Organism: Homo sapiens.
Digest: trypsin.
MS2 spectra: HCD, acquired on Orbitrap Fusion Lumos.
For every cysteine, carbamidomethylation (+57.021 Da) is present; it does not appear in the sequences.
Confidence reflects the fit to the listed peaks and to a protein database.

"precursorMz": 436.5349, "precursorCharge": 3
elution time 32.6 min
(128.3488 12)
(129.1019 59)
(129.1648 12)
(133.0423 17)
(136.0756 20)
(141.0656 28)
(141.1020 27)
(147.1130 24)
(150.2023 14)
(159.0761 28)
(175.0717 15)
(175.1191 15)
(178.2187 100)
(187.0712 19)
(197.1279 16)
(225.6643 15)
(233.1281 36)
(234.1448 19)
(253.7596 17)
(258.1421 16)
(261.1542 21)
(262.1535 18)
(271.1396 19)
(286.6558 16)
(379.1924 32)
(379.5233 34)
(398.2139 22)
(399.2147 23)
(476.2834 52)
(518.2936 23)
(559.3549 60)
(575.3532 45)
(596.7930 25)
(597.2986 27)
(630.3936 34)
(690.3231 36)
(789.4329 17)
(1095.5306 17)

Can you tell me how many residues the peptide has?
Peptide length = 11 residues.

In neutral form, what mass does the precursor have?
1306.583 Da; that is (m/z − 1.00728) times 3.

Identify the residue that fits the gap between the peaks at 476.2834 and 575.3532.
Here the gap is 99.0698, a match for valine (V) with its residue mass of 99.0684.

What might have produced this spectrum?
GEGDCDVVK(gg)SK, probability 99%

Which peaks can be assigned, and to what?
129.1019 → y1-18
133.0423 → imm. C(cam)
147.1130 → y1
159.0761 → a2
187.0712 → b2
234.1448 → y2
476.2834 → y3
575.3532 → y4

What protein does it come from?
S-adenosyl-L-methionine-dependent tRNA 4-demethylwyosine synthase TYW1B (TYW1B, Q6NUM6), residues 165 to 175; number of other genes with the same peptide: 1.